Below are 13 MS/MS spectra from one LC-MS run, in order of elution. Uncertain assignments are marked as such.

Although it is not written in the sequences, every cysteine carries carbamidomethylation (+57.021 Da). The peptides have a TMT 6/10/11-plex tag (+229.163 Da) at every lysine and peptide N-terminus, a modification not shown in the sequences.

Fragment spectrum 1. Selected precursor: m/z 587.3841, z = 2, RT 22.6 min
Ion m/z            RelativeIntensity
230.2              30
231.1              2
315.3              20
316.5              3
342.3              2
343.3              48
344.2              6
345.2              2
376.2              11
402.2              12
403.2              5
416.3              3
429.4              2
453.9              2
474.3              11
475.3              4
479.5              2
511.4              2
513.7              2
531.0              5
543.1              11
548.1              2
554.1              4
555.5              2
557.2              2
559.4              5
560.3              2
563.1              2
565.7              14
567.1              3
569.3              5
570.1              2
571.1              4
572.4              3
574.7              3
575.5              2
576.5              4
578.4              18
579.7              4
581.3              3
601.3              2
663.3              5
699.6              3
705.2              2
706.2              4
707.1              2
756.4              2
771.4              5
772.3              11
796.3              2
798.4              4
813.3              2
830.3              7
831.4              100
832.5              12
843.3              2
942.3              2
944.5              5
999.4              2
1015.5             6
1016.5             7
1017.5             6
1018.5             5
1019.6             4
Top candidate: LPASTVK
Confidence: low
Also possible: -
Observed mass: 1172.754 Da
What each peak is: 315.3 is a(1); 343.3 is b(1); 376.2 is y(1); 511.4 is b(3); 559.4 is y(3)-17; 560.3 is y(3)-17 isotope; 576.5 is y(3); 578.4 is p-18^2; 663.3 is y(4); 798.4 is b(6); 831.4 is y(6); 832.5 is y(6) isotope

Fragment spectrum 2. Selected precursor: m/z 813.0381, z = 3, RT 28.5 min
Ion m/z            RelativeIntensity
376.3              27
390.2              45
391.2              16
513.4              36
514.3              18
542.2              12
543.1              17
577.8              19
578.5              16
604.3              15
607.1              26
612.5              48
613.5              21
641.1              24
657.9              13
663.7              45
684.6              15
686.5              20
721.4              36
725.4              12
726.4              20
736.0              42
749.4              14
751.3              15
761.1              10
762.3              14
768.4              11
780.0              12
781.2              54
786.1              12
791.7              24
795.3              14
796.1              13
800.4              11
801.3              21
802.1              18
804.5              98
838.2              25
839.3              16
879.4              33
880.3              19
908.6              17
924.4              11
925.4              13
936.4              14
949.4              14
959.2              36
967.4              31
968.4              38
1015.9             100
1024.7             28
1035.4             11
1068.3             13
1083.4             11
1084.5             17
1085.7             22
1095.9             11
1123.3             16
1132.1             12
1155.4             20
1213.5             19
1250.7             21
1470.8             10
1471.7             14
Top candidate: NGSYDIGM(ox)ACGVESM(ox)TLSQR
Confidence: high
Also possible: -
Formula: C95[13C]4H162N27[15N]O37S3 | Monoisotopic mass: 2436.0922 Da | Precursor error: +0.1 ppm | Species: Mus musculus | Observed mass: 2436.092 Da
What each peak is: 376.3 is y(6)^2; 390.2 is y(3); 391.2 is y(3) isotope; 604.3 is y(5); 657.9 is b(10)^2; 686.5 is b(11)^2; 736.0 is b(12)^2; 751.3 is y(6) or y(13)^2; 780.0 is y(14)^2; 800.4 is b(13)^2; 838.2 is y(7); 839.3 is y(7) isotope; 879.4 is b(6); 880.3 is b(6) isotope; 936.4 is b(7); 949.4 is y(8)-18; 959.2 is b(16)-18^2; 967.4 is y(8); 968.4 is b(16)^2; 1024.7 is b(17)^2; 1068.3 is b(18)^2; 1083.4 is b(8); 1123.3 is y(10) or b(19)-18^2; 1132.1 is b(19)^2

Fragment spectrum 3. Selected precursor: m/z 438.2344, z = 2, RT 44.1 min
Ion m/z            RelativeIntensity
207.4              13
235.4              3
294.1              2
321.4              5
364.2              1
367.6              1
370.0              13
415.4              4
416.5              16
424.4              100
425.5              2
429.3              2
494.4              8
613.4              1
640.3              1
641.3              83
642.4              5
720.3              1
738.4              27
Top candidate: no peptide assigned
Observed mass: 874.454 Da

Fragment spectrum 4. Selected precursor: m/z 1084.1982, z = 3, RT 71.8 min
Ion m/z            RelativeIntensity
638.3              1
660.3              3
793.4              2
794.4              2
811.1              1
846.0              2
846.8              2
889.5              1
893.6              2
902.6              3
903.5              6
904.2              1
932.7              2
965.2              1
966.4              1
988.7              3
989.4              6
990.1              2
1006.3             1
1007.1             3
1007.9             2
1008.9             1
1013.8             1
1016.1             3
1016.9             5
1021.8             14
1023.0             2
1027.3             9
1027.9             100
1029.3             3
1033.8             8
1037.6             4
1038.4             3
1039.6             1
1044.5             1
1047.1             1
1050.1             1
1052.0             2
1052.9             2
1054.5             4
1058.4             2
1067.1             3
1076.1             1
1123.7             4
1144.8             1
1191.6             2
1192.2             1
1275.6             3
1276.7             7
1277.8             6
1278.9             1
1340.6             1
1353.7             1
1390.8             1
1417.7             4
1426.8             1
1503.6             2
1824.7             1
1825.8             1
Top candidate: unassigned
Observed mass: 3249.573 Da

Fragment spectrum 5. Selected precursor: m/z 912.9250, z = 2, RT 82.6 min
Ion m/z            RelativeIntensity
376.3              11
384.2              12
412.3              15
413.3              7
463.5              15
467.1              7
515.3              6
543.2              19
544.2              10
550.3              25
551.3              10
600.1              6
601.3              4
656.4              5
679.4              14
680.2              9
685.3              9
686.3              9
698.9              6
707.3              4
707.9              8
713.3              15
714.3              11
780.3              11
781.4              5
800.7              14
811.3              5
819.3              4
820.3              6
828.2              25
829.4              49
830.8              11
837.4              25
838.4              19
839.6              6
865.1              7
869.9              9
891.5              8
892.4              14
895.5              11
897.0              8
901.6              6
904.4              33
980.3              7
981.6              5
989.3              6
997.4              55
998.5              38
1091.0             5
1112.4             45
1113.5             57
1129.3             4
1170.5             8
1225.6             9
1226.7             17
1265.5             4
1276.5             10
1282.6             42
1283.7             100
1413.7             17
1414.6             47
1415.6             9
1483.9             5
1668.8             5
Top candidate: no peptide assigned
Observed mass: 1823.835 Da

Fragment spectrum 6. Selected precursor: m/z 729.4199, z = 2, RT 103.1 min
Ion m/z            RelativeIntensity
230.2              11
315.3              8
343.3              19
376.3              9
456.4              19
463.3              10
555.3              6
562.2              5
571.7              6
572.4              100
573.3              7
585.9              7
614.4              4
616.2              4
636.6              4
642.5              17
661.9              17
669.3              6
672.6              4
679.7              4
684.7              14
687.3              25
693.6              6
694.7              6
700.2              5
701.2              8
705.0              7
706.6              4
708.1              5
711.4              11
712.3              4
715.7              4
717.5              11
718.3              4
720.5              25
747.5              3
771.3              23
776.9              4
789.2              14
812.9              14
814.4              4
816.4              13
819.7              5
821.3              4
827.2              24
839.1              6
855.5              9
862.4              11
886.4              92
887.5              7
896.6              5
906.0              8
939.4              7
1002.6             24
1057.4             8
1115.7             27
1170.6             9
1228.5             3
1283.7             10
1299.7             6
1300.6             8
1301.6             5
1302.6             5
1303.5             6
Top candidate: not identified
Observed mass: 1456.825 Da

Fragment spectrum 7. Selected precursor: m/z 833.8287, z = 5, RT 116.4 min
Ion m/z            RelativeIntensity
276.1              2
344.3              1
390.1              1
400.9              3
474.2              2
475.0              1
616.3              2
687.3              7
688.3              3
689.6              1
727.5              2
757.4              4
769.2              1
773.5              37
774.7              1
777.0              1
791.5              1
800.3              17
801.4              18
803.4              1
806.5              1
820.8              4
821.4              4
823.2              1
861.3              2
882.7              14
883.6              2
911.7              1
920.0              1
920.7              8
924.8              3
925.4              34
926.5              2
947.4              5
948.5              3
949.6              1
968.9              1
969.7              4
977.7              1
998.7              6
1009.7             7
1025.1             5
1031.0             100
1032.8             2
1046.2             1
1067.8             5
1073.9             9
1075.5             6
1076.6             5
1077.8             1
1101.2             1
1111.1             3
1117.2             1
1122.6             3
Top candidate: unidentified
Observed mass: 4164.107 Da

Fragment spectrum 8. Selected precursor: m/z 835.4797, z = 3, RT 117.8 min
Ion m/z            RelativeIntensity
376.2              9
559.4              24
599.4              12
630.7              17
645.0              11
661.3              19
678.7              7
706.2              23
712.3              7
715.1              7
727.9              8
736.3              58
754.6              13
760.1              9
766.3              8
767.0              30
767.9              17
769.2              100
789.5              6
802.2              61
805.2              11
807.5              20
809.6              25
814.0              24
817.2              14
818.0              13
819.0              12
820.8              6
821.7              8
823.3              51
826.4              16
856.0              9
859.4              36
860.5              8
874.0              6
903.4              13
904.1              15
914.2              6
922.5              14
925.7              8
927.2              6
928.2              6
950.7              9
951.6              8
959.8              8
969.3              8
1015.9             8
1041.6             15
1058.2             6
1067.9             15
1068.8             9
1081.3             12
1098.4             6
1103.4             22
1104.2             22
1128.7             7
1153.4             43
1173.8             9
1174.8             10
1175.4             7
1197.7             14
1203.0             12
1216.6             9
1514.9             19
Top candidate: unknown
Observed mass: 2503.417 Da

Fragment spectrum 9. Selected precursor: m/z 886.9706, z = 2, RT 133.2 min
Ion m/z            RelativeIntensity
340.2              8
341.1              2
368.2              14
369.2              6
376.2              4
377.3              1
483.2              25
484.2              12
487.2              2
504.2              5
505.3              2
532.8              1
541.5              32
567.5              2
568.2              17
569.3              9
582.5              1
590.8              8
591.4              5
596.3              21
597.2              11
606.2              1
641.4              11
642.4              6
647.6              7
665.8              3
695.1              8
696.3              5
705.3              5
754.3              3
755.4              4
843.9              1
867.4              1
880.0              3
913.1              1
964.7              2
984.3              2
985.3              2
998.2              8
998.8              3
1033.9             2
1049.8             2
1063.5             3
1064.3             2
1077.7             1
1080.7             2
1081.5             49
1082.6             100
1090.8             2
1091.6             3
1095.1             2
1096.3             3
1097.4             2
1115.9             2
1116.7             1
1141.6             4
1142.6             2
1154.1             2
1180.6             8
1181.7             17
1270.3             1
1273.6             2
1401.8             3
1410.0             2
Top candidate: none found
Observed mass: 1771.927 Da

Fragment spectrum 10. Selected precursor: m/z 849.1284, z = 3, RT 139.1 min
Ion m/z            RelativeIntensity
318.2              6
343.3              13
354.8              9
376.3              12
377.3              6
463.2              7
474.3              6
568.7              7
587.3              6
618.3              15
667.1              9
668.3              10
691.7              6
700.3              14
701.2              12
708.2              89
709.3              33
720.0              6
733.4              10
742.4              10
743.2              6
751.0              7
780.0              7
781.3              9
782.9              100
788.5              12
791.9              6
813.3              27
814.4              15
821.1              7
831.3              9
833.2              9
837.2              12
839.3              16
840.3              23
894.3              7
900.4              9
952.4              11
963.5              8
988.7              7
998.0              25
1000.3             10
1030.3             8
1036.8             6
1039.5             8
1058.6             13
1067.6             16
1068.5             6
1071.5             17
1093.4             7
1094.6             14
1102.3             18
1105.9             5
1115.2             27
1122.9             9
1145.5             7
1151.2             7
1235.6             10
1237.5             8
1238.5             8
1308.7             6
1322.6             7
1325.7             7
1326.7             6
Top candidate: none found
Observed mass: 2544.363 Da

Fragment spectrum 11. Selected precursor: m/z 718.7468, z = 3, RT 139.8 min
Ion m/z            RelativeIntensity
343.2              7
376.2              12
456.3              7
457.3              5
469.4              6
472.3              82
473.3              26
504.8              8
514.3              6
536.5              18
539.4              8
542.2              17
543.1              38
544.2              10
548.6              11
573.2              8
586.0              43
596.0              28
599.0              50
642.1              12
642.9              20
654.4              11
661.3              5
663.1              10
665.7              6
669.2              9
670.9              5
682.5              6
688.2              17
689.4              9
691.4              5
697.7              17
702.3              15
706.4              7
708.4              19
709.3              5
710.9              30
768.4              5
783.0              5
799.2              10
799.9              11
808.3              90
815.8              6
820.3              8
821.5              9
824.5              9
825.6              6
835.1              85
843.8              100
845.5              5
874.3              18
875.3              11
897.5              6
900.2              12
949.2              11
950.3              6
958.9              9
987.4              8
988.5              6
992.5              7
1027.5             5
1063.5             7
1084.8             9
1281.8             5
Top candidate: unknown
Observed mass: 2153.219 Da

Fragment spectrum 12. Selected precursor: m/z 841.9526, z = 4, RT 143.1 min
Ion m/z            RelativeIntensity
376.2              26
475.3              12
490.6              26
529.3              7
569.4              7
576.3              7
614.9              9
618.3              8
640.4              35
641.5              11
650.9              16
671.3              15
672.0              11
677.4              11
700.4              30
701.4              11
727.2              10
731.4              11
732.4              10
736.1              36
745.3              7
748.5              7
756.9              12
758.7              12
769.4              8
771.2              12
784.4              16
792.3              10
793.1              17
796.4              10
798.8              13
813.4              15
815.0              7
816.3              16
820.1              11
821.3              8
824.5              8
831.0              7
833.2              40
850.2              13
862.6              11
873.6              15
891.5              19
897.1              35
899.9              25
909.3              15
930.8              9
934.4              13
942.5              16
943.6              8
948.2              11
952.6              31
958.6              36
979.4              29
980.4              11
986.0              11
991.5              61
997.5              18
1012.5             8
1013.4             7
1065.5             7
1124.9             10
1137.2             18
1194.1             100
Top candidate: NSFNNPAYYVLEGVPHQLLPLEPPSLAR
Confidence: high
Also possible: -
Formula: C153[13C]4H239N38[15N]O43 | Monoisotopic mass: 3363.7819 Da | Precursor error: -0.2 ppm | Species: Mus musculus | Observed mass: 3363.781 Da
What each peak is: 618.3 is y(17)^3; 640.4 is y(6); 641.5 is y(6) isotope; 736.1 is y(13)^2; 769.4 is y(7); 784.4 is y(14)^2; 862.6 is y(16)^2; 948.2 is b(15)^2; 979.4 is y(9); 980.4 is y(9) isotope; 1137.2 is b(18)^2 or b(8); 1194.1 is b(19)^2

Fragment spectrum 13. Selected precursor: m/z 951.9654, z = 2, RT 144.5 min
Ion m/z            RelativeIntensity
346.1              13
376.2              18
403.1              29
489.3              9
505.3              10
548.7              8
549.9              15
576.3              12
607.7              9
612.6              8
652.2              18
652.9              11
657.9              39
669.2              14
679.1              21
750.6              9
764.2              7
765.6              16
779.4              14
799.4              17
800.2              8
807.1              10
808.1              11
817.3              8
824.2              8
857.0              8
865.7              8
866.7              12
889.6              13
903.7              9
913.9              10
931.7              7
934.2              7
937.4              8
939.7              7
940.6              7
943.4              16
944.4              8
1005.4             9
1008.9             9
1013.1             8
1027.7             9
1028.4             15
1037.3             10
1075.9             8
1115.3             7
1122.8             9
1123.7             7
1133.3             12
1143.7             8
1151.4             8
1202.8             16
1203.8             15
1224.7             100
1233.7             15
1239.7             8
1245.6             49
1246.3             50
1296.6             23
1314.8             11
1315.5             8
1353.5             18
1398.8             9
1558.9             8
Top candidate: none found
Observed mass: 1901.916 Da

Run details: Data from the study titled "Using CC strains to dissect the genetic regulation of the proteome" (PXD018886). The sample derives from Mus musculus. Liver proteomes from male and female mice of 58 Collaborative Cross inbred strains were profiled to study genetic and sex regulation of protein abundance and map protein QTLs. Samples were multiplexed in twelve TMT11plex sets with a pooled reference channel, each fractionated before LC-MS/MS. Experimental condition: material: liver; strain: Collaborative Cross inbred strains (mixed); mixed: 10 Collaborative Cross mice of both sexes plus pooled reference channel. The peptides come from proteins digested with trypsin. Note that the data were acquired on Orbitrap Fusion Lumos with CID fragmentation. Fragments were measured at unit resolution, so match them within 0.5 m/z.